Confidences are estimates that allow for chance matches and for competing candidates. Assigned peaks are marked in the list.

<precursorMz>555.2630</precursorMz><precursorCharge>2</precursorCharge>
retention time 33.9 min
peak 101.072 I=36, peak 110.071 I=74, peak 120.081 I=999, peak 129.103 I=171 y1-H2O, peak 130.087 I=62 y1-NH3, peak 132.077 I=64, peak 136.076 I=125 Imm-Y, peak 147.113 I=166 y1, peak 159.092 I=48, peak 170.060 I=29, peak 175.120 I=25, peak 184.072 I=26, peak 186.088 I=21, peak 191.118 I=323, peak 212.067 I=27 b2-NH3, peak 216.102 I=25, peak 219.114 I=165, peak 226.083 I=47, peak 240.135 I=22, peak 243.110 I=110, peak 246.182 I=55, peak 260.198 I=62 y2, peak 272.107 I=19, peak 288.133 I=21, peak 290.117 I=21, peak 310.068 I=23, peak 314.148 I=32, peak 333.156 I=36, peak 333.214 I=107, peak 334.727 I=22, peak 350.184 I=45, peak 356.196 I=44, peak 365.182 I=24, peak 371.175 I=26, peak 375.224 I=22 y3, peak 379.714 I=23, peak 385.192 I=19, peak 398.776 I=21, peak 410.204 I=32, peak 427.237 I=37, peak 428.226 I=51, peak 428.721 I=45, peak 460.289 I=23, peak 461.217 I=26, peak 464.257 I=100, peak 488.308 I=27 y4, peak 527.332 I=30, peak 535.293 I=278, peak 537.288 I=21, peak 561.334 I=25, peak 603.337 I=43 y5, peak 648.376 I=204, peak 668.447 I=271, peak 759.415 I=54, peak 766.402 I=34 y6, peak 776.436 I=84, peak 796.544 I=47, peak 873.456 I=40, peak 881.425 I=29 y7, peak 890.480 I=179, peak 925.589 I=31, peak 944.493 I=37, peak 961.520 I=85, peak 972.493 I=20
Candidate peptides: {"NNDYDLDLK": 0.90}
Mods: none
Theoretical neutral mass: 1108.5037 Da
Matched intensity: 15%
Bonds covered: 7 of 8
Taxon: Saccharomyces cerevisiae
Order not fixed by the main ion series: none
Another precursor seems to contribute: FANQIAMSVK, 2+, precursor 554.80. Ions: 219.114: b2 | 246.182: y2 | 333.156: b3 | 333.214: y3 | 461.217: b4 | 464.257: y4 | 535.293: y5 | 648.376: y6 | 776.436: y7 | 890.480: y8 | 961.520: y9

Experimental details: Sample source (organism): Saccharomyces cerevisiae. Recorded for this sample: material: mitochondria; genotype: wild type; method: Orbitrap Exploris 480, DDA positive mode. The proteins underwent trypsin digestion. Fragmentation by HCD.